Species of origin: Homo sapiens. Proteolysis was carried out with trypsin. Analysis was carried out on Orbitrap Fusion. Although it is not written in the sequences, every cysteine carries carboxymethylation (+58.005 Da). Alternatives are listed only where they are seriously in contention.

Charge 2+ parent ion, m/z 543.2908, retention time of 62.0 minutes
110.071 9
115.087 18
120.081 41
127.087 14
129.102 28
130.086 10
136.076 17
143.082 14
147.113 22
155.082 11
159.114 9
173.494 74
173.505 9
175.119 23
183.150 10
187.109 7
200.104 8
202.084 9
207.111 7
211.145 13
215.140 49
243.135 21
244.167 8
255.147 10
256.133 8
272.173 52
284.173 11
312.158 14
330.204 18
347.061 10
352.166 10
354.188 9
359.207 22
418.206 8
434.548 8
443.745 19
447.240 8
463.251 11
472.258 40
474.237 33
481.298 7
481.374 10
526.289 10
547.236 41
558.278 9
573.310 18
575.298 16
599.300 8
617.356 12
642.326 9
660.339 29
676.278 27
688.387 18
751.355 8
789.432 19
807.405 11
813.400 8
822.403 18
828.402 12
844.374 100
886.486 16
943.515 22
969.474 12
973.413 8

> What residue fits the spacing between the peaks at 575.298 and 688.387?
Gap of 113.089 observed, consistent with residue mass 113.084 for leucine or isoleucine (L/I).

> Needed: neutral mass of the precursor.
The m/z less the proton mass (1.00728), all multiplied by 2, is 1084.567 Da.

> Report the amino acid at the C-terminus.
That is lysine (K).

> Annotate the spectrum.
y1 +K 147.113; y2 +H 284.173; y3 +Y 447.240; y4 +Q 575.298; y5 +I 688.387; y6 +T 789.432; y7 +P 886.486; y7^2 443.745; y8 +G 943.515; y8^2 472.258; b2 +AA 143.082; b3 +G 200.104; y1-H2O 129.102; y1-NH3 130.086; y4-NH3 558.278; y8-H2O^2 463.251; a2 115.087; internal GPT 256.133; imm H 110.071; imm Y 136.076

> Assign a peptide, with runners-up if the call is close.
{"AAGPTIQYHK": "99%"}

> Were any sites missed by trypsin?
None were missed.

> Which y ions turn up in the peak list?
y1, y2, y3, y4, y5, y6, y7 and y8.